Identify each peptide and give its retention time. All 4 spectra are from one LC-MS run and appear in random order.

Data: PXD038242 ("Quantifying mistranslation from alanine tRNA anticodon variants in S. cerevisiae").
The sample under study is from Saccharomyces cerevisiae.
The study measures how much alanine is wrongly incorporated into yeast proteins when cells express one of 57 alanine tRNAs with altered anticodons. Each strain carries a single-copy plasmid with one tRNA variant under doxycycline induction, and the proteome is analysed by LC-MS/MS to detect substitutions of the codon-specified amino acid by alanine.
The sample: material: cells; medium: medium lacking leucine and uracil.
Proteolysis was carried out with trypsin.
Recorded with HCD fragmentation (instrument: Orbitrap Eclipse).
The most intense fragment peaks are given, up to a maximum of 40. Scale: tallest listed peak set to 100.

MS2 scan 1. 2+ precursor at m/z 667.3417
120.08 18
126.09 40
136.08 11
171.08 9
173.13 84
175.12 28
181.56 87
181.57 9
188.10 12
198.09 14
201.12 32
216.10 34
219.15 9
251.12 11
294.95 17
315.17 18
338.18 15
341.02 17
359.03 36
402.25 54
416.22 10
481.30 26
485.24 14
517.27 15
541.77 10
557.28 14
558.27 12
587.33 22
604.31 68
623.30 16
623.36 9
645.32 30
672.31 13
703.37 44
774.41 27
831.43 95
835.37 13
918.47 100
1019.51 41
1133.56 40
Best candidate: SINTSGAVSN[Deamidated]NIR
Match confidence: 0.98
What each peak is: 918.47 is y9 | 831.43 is y8 | 173.13 is a2 | 604.31 is y5 | 402.25 is y3 | 703.37 is y6 | 1019.51 is y10 | 1133.56 is y11 | 216.10 is int. NT | 201.12 is b2 | 175.12 is y1 | 774.41 is y7 | 315.17 is b3 | 517.27 is y4 | 198.09 is int. NT-H2O | 485.24 is b5-H2O | 558.27 is y11-H2O 2+ | 188.10 is int. NT-CO | 416.22 is b4
Recorded at 24.6 min

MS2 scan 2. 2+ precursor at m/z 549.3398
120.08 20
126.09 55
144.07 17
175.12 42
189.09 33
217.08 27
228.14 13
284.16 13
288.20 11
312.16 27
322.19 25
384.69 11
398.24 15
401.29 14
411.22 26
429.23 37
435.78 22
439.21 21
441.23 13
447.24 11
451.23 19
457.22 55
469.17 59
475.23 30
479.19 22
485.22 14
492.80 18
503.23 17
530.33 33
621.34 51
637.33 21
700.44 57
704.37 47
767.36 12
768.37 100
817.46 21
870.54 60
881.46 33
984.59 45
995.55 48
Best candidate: INK[Acetyl]K[Acetyl]ELLR
Match confidence: 0.90
What each peak is: 870.54 is y6 | 700.44 is y5 | 126.09 is immonium K(ac)-NH3 | 984.59 is y7 | 175.12 is y1 | 530.33 is y4 | 435.78 is y6 2+ | 492.80 is y7 2+ | 398.24 is b3 | 401.29 is y3 | 228.14 is b2 | 288.20 is y2
Recorded at 48.8 min

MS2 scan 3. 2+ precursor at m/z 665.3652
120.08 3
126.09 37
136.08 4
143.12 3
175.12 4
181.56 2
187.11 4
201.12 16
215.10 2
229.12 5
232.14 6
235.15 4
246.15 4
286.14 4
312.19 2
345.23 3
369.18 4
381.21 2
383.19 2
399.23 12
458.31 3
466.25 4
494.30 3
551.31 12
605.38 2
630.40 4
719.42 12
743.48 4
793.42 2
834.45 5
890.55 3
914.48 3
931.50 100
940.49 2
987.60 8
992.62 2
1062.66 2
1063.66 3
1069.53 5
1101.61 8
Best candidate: DIK[Acetyl]PDNFLIGR
Match confidence: 0.99
What each peak is: 931.50 is y8 | 126.09 is immonium K(ac)-NH3 | 201.12 is a2 | 399.23 is b3 | 551.31 is y9 2+ | 719.42 is y6 | 1101.61 is y9 | 232.14 is y2 | 229.12 is b2 | 834.45 is y7 | 466.25 is y8 2+ | 175.12 is y1 | 345.23 is y3 | 143.12 is immonium K(ac) | 120.08 is immonium F | 458.31 is y4 | 914.48 is y8-NH3 | 383.19 is int. K[Acetyl]PD | 605.38 is y5 | 381.21 is b3-H2O
Recorded at 66.7 min

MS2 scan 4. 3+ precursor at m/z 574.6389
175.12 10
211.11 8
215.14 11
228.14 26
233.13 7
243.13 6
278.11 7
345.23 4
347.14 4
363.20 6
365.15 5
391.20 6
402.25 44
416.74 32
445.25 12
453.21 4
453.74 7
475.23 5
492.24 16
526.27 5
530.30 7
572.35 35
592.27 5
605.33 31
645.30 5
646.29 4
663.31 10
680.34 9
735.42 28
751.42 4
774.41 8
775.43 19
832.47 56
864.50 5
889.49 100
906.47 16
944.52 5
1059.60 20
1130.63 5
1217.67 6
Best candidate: VQYNSAK[Acetyl]GPYK[Acetyl]GGLR
Match confidence: 0.90
What each peak is: 889.49 is y8 | 832.47 is y7 | 402.25 is y4 | 572.35 is y5 | 416.74 is y7 2+ | 735.42 is y6 | 228.14 is b2 | 1059.60 is y9 | 445.25 is y8 2+ | 175.12 is y1 | 663.31 is b6 | 680.34 is b12-H2O 2+ | 211.11 is b2-NH3 | 278.11 is int. YN | 530.30 is y9 2+ | 363.20 is a3 | 391.20 is b3 | 1217.67 is y11 | 592.27 is b5 | 645.30 is b6-H2O | 365.15 is int. YNS | 1130.63 is y10 | 345.23 is y3 | 347.14 is int. YNS-H2O | 646.29 is b6-NH3
Recorded at 40.3 min